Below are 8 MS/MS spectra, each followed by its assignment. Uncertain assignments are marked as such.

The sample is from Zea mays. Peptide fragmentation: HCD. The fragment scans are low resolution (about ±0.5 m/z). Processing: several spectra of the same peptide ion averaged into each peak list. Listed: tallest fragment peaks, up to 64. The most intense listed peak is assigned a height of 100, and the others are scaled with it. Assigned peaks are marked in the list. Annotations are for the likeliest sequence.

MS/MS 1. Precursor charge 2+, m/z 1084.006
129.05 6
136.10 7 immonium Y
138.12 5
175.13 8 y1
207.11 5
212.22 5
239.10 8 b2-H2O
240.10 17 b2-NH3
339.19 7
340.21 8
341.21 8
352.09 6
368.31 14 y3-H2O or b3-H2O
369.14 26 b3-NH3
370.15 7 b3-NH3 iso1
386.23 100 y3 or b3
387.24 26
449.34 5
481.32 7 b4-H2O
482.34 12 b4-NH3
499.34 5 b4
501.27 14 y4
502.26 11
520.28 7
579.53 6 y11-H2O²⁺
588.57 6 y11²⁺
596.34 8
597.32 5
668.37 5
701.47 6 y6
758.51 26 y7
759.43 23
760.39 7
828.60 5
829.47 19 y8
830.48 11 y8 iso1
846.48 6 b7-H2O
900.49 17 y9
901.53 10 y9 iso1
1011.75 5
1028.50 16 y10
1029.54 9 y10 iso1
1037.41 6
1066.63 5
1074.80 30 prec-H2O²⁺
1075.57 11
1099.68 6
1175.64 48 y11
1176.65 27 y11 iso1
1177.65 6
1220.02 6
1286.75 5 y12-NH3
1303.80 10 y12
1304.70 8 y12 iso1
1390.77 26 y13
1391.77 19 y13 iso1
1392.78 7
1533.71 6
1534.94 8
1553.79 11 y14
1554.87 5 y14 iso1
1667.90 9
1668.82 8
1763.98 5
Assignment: QQELN[Deamidated]YSQFQAAGSIDPNR
Confidence: very low
Close rivals: Q[Deamidated]QELNYSQFQAAGSIDPNR [very low]; QQELNYSQ[Deamidated]FQAAGSIDPNR [very low]; QQ[Deamidated]ELNYSQFQAAGSIDPNR [very low]
Positional isomers that this scan does not fully resolve.

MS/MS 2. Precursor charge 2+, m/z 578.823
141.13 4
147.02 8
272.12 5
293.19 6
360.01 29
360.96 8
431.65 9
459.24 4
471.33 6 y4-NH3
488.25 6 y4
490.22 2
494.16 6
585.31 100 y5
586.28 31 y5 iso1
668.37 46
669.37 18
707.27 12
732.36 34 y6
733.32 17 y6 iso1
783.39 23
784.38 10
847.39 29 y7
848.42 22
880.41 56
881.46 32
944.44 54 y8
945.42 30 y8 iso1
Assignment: LVPDM[Oxidation]PTLVR
Confidence: high
Elemental formula: C51H89N13O15S; Calculated monoisotopic mass: 1155.6322 Da

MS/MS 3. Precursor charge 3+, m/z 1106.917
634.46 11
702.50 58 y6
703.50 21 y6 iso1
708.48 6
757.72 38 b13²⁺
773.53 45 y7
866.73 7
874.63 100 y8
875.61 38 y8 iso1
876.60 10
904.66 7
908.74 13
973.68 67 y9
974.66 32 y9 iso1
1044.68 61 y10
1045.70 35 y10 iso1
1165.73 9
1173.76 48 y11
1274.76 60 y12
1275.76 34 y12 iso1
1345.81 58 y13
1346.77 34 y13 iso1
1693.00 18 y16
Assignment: LRPQLPPEYFGNTIYAIATEAVTAGDLLER
Confidence: fairly high
Elemental formula: C151H236N38O46; Calculated monoisotopic mass: 3317.7296 Da

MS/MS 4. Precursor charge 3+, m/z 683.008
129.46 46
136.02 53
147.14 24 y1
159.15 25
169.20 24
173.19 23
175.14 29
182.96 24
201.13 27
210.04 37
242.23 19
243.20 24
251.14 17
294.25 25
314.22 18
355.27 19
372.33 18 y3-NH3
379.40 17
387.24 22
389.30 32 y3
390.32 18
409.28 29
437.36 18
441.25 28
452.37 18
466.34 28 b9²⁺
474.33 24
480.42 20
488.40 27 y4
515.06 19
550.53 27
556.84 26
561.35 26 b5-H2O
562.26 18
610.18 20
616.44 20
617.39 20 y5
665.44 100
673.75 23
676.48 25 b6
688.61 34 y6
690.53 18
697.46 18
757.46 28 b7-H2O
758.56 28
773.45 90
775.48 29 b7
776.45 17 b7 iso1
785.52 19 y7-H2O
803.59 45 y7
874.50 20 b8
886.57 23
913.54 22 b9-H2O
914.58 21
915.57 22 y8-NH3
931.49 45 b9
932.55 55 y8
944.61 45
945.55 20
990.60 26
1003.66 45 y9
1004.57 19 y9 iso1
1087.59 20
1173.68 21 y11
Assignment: QHTPDPVVGIAEDAEVNQK
Confidence: high
Elemental formula: C87H139N25O32; Calculated monoisotopic mass: 2046.0018 Da

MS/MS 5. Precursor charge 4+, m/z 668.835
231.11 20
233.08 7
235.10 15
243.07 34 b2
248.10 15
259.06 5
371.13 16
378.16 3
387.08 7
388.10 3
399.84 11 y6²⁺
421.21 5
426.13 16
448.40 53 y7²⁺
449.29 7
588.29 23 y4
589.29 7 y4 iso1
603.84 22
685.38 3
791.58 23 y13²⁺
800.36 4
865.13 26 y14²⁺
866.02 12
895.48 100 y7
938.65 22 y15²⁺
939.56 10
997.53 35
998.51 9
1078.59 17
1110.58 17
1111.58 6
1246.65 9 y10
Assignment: LEQ[Deamidated]FYDFFTFSHLTPPLHYIR
Confidence: fairly high
Elemental formula: C131H178N28O33; Calculated monoisotopic mass: 2671.3111 Da

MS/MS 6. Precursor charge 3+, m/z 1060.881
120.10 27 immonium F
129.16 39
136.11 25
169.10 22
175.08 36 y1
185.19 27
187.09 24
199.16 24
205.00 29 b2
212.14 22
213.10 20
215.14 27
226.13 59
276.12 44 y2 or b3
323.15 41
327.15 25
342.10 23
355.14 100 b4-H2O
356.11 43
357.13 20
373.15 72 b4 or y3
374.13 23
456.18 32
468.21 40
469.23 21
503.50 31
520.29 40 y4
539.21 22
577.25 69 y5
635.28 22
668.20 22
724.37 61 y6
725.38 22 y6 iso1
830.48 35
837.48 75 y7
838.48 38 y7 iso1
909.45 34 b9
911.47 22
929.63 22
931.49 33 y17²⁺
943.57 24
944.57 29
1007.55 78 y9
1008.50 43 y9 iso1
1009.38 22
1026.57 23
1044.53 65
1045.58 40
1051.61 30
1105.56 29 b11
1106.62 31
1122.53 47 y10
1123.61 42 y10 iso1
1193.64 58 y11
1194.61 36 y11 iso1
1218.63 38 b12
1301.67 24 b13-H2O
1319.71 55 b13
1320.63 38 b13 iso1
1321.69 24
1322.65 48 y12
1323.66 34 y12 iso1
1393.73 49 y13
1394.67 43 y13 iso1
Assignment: M[Oxidation]GAPPKPDVPVITPQ[Deamidated]ELAEADGILFGFPTR
Confidence: high
Elemental formula: C145H226N34O44S; Calculated monoisotopic mass: 3179.6213 Da

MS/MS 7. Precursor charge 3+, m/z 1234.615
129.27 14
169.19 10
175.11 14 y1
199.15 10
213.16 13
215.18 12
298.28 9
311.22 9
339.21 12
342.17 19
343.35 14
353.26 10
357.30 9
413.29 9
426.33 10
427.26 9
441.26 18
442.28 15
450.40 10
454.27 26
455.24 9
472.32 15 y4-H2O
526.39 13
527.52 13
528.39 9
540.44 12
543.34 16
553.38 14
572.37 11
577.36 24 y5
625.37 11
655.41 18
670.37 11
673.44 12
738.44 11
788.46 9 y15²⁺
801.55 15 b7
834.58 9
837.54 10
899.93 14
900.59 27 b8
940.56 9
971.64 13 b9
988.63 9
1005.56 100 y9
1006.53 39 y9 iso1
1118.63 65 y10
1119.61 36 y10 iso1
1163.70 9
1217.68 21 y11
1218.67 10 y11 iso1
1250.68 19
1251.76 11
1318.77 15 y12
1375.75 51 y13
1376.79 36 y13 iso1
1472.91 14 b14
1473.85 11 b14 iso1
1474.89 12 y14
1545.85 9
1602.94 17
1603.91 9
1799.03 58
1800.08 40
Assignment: M[Oxidation]KPEEAVVATLSSLPDEVVDTVGTVLPSEDSVSER
Confidence: fairly high
Elemental formula: C157H261N39O61S; Calculated monoisotopic mass: 3700.8241 Da

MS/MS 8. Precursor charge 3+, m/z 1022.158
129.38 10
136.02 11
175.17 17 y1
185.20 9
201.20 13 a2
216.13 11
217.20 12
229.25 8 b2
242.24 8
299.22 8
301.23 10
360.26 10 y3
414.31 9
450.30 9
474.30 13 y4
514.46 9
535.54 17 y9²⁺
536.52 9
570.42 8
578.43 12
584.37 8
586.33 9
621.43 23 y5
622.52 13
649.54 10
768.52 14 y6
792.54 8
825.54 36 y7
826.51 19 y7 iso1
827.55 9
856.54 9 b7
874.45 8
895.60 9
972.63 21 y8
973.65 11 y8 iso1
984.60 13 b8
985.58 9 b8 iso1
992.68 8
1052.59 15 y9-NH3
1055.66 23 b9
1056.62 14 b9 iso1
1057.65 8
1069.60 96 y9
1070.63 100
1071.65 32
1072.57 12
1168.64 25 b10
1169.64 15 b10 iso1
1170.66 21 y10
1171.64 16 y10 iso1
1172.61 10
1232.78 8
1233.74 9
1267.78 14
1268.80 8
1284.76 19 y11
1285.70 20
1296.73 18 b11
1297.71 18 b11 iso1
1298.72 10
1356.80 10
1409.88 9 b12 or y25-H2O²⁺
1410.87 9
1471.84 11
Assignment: LDEM[Oxidation]TIHQALQLGQDANTPFGFFNGQR
Confidence: high
Elemental formula: C134H202N38O43S; Calculated monoisotopic mass: 3063.4509 Da